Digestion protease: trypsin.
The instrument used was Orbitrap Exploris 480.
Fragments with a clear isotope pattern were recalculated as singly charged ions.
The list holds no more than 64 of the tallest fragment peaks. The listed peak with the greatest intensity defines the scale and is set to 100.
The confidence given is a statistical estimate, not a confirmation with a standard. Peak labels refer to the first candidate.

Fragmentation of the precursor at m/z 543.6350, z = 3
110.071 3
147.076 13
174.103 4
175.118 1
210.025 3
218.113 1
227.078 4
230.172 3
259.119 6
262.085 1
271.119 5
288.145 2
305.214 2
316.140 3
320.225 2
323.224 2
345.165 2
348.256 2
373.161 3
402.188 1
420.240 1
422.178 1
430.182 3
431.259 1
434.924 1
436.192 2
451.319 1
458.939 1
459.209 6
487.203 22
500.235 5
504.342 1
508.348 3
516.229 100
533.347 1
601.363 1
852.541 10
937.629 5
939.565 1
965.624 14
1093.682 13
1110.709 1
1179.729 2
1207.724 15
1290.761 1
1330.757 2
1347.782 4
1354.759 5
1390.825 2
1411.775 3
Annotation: y1 at 147.076 | y2 at 218.113 | b1 at 420.240 | b2 at 852.541 | b3 at 965.624 | b4 at 1093.682 | b5 at 1207.724 | b6 at 1354.759 | b7 at 1411.775 | b6-CH4SO at 1290.761 | b7-CH4SO at 1347.782 | a3 at 937.629 | a5 at 1179.729 | whole tag at 305.214
Call: (+304.21)-DK(+304.21)LQNM(+15.99)GAQ (99%)
Modified residues: a TMTpro tag on the N-terminus, a TMTpro tag on K2 and oxidation on M6
Calculated monoisotopic mass: 1627.8849 Da
Mass error: -1.1 ppm
Share of listed intensity explained: 31%
Cleavages seen: 8 of 8
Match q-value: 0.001
Neutral mass: 1627.883 Da
Specificity: one end was not made by the enzyme
Residues whose order the peaks leave open: none